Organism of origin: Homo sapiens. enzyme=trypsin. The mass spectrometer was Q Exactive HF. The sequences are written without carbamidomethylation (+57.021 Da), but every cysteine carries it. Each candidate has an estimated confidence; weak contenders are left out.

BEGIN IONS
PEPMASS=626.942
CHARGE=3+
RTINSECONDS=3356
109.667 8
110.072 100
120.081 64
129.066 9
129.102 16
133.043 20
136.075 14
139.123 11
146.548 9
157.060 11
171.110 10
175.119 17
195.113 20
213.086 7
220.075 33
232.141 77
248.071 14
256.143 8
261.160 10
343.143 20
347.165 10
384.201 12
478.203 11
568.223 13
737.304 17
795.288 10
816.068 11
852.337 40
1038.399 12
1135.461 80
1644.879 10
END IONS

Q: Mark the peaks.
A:
175.119 → y1 +R
232.141 → y2 +G
347.165 → y3 +D
478.203 → y4 +M
737.304 → y6 +MQ
852.337 → y7 +D
1038.399 → y8 +W
1135.461 → y9 +P
248.071 → b2 +CS
343.143 → b3-H2O
133.043 → a1
220.075 → a2
261.160 → int. LF
384.201 → int. FVH
110.072 → imm(H)
120.081 → imm(F)

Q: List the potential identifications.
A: CSLFVHPWDMQMDGR
Probability correct: 0.99
Alternatives: none in contention

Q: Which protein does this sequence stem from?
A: 2-amino-3-carboxymuconate-6-semialdehyde decarboxylase (ACMSD, Q8TDX5), residues 169 to 183.

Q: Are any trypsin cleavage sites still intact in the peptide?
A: There are none.